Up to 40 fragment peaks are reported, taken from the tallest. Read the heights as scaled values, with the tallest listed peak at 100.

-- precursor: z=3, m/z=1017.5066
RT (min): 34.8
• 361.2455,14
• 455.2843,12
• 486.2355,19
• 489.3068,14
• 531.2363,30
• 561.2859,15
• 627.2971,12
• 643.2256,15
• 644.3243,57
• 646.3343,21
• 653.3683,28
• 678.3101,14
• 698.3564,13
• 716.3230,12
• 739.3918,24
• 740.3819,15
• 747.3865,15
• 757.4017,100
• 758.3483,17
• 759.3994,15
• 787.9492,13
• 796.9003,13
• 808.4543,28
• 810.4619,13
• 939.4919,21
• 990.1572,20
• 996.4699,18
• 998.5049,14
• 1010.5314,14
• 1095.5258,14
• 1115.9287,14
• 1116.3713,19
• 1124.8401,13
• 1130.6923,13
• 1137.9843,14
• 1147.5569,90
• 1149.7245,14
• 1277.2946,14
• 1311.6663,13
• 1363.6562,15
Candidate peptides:
  DSNTILLPSNPGDVTSMVAQAMGVYGALTK [good, 90%]
Chemical formula: C131H216N34O45S2
Calculated monoisotopic mass: 3049.5100 Da
Mass error: -3.9 ppm
Bond coverage: 9 of 29
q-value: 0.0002
Neutral mass: 3049.498 Da
Peak identities: 361.2455 is y(3), 489.3068 is y(5), 808.4543 is y(8), 939.4919 is y(9), 1010.5314 is y(10), 998.5049 is y(20)²⁺, 1147.5569 is y(23)²⁺, 531.2363 is b(5), 644.3243 is b(6), 757.4017 is b(7), 561.2859 is y(11)-NH3²⁺, 646.3343 is y(13)-NH3²⁺, 627.2971 is b(6)-NH3, 739.3918 is b(7)-H2O, 740.3819 is b(7)-NH3

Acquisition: Material from Homo sapiens was analysed. The sample: strain: NCI-H295R; treatment: control IgG pull-down; extract: immunoprecipitation. The enzyme used for digestion was trypsin. The mass spectrometer was Bruker Daltonics timsTOF series.